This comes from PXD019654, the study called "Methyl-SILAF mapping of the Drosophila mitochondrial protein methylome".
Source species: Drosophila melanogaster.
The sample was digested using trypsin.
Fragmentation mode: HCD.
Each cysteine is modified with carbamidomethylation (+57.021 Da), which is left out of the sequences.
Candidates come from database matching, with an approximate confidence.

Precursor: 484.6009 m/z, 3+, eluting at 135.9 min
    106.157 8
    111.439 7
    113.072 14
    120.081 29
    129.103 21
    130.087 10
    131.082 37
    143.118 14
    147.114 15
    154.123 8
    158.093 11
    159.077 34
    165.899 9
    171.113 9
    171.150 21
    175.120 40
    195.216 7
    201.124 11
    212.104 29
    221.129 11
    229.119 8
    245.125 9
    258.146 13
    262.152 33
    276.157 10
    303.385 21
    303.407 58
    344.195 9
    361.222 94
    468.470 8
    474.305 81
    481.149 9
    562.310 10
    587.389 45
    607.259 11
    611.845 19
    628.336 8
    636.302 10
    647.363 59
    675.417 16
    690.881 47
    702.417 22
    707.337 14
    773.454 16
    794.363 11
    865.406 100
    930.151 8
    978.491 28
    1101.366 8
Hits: no reliable match